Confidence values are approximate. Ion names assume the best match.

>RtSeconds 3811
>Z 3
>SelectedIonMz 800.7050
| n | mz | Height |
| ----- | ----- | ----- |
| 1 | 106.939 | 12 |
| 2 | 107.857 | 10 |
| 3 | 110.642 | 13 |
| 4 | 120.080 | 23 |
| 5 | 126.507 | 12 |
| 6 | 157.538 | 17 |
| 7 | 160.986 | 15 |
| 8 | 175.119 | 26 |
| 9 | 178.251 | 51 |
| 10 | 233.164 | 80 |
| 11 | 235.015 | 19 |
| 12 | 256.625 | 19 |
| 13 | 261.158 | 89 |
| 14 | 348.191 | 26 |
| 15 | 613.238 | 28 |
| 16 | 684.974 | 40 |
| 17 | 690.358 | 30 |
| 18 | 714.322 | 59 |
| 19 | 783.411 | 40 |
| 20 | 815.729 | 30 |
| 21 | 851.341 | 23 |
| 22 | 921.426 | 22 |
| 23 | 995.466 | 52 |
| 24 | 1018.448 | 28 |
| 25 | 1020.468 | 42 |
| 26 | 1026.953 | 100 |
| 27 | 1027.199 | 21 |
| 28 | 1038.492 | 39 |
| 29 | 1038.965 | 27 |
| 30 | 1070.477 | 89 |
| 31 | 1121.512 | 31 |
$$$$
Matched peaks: 175.12 y1; 690.36 y6; 1020.47 y9; 1121.51 y10; 1026.95 y18 2+; 684.97 y18 3+; 1070.48 y19 2+; 261.16 b2; 348.19 b3; 1018.45 y18-NH3 2+; 233.16 a2; 120.08 imm F
Ranked matches: {"IFSPDSEKDM[+15.9949]LTNSEEGSNKR": "90%"}
Modified residues: oxidation on M10
Matched intensity: 54%
Backbone bonds with an ion: 6 of 20
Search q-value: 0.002
Precursor neutral mass: 2399.093 Da
Residues whose order the peaks leave open: I1-F2, P4-L11, N13-E15, E16-K20

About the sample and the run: Sample details: organism: Saccharomyces cerevisiae. Enzyme: trypsin. Fragmentation used: HCD.